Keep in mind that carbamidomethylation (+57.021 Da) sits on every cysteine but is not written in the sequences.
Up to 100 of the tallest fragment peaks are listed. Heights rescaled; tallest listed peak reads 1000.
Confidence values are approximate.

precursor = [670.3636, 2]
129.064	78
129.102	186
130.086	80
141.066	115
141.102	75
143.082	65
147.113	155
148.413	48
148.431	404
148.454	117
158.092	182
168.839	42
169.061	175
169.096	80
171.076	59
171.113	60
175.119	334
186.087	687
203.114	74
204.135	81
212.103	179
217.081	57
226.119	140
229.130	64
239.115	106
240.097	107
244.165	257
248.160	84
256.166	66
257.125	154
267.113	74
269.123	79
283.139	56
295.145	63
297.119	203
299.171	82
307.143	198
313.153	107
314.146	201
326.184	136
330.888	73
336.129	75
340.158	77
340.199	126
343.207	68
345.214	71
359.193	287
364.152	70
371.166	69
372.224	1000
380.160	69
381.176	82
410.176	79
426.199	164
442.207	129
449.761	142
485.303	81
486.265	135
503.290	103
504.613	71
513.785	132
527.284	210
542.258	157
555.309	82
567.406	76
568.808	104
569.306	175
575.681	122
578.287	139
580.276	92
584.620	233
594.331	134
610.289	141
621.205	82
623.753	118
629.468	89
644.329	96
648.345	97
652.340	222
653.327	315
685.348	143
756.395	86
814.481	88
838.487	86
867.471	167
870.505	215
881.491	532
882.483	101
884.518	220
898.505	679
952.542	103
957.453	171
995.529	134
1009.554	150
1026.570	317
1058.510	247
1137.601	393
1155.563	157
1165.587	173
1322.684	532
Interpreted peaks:
- y1+ +R, 175.12
- y9+, 898.51
- y9++, 449.76
- y11+ +GA, 1026.57
- y11++, 513.79
- b2+ +GQ, 186.09
- b3+ +Q, 314.15
- b4+ +G, 371.17
- b5+ +A, 442.21
- b13+, 1165.59
- y9-NH3+, 881.49
- y10-NH3+, 952.54
- y11-NH3+, 1009.55
- y12-NH3+, 1137.60
- y12-H2O++, 568.81
- y12-NH3++, 569.31
- b2-NH3+, 169.06
- b3-NH3+, 297.12
- a2+, 158.09
- int. GAP, 226.12
- int. QGA, 257.13
Candidate: GQQGAPVGRGTGVR
Probability: 90%
Next best: none
Modified residues: none
Calculated mass: 1338.7116 Da
Precursor mass error: +0.7 ppm
Explained intensity: 32%
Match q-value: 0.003
Order not shown by the fragments: G1-Q2, P6-V13

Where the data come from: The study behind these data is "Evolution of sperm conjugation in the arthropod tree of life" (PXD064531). Conditions of this sample: organism: Cuerna striata; material: spermatostyles (pooled from several males); extract: SDS-PAGE gel slice, in-gel tryptic digest; fraction: gel slice 2. The peptides come from proteins digested with trypsin. Spectra from Orbitrap Fusion Lumos.